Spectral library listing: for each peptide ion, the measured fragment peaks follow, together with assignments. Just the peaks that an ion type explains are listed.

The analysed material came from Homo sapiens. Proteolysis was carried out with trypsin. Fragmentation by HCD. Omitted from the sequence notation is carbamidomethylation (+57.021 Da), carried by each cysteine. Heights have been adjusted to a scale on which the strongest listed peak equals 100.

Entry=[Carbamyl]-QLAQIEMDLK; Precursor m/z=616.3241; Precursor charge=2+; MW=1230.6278
#m/e	int	label
172.073	100.0	b_1
947.492	59.7	y_8
285.157	57.2	b_2
748.395	48.7	y_6
1060.575	42.2	y_9
635.310	40.6	y_5
876.455	34.3	y_7
859.429	32.2	y_7-NH3
506.266	31.5	y_4
144.078	30.7	a_1
260.198	29.4	y_2
268.130	26.1	b_2-NH3
129.103	23.7	y_1-H2O
339.168	21.1	b_3-NH3
356.195	18.3	b_3
147.114	16.3	y_1
375.227	15.6	y_3
858.436	12.9	y_7-H2O
313.188	12.6	internal LAQ
200.104	10.0	internal AQ
489.203	9.5	internal IEMD
130.087	9.4	y_1-NH3
376.120	7.8	internal EMD
214.156	7.3	internal QI-CO
242.151	7.1	internal QI
$$$$
Probability: 99%

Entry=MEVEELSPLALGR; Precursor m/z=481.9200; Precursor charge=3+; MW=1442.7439
#m/e	int	label
626.395	100.0	y_6
416.261	99.7	y_4
313.701	69.5	y_6 2+
529.343	47.3	y_5
183.148	26.4	internal PL-CO
345.223	25.9	y_3
261.090	16.2	b_2
618.244	9.8	b_5
259.091	8.2	internal EE
713.432	8.0	y_7
229.118	7.7	internal EV
360.157	7.3	b_3
358.160	7.3	internal EVE
211.143	7.2	internal PL
201.123	6.4	internal LS
489.197	6.4	b_4
175.117	6.3	y_1
233.095	6.3	a_2
232.139	6.1	y_2
372.176	5.8	internal EEL
282.180	5.6	internal PLA
$$$$
Probability: 99%

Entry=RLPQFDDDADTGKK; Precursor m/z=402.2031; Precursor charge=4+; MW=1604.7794
#m/e	int	label
270.193	100.0	b_2
120.081	72.2	imm(F)
495.307	40.9	b_4
129.103	34.1	y_1-H2O
242.198	33.8	a_2
433.279	31.4	y_4
619.343	20.9	y_6
734.371	19.2	y_7
548.307	18.4	y_5
231.062	18.2	internal DD
467.310	16.5	a_4
203.067	13.3	internal DD-CO
186.124	13.1	internal GK
147.113	11.2	y_1
849.399	10.7	y_8
130.087	10.7	y_1-NH3
346.089	10.3	internal DDD
235.107	8.2	internal FD-CO
175.119	8.1	b_3-H2O 2+
964.425	8.0	y_9
263.103	7.6	internal FD
332.230	7.6	y_3
226.119	7.6	internal PQ
253.167	6.9	b_2-NH3
159.077	6.8	internal TG
482.716	6.6	y_9 2+
287.172	6.6	internal TGK
425.201	5.8	y_8 2+
310.177	5.5	y_6 2+
184.127	5.5	b_3 2+
$$$$
Probability: 99%